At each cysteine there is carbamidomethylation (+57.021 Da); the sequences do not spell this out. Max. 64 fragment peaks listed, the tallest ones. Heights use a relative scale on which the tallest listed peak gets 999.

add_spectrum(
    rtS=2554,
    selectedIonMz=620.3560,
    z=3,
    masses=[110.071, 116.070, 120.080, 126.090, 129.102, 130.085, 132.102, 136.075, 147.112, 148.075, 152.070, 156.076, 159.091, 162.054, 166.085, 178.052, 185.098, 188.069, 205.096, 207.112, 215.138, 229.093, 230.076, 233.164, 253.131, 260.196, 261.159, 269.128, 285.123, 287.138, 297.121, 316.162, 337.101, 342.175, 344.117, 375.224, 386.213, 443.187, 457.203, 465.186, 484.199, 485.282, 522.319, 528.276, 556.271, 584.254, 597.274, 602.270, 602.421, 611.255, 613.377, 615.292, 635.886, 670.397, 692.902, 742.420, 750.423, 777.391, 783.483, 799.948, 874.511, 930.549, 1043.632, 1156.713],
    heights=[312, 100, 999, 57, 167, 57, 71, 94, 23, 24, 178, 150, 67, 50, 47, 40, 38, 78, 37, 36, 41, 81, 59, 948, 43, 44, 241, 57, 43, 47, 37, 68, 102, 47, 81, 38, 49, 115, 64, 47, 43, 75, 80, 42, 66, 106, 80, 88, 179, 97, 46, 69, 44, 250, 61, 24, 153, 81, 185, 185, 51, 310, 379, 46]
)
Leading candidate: FIVDNNILFLGKVNRP
Estimated confidence: very strong, 99%
Calculated monoisotopic mass: 1858.0465 Da; Share of listed intensity explained: 61%; Backbone bonds with an ion: 13 of 15; Source protein: Plasma serine protease inhibitor (SERPINA5, P05154); Taxon: Homo sapiens; Measured neutral mass: 1858.046 Da
Fragment matches: {"y1+": 116.070, "y3+": 386.213, "y4+": 485.282, "y5+": 613.377, "y6+": 670.397, "y7+": 783.483, "y8+": 930.549, "y9+": 1043.632, "y9++": 522.319, "y10+": 1156.713, "y11++": 635.886, "y12++": 692.902, "y13++": 750.423, "y14++": 799.948, "b2+": 261.159, "y3-NH3++": 185.098, "a2+": 233.164, "NN internal": 229.093, "DN internal": 230.076, "NNI internal": 342.175, "DNN internal": 344.117, "VDNN internal": 443.187, "DNNI internal": 457.203, "immonium F": 120.080}

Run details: This one is from Homo sapiens. The study characterises the normal human urinary proteome and endogenous peptidome as a reference for biomarker discovery. Urine from six healthy individuals was separated by ultrafiltration into a protein fraction and an endogenous peptide fraction, which were each fractionated and analysed by LC-MS/MS in duplicate injections. The method of fragmentation was HCD.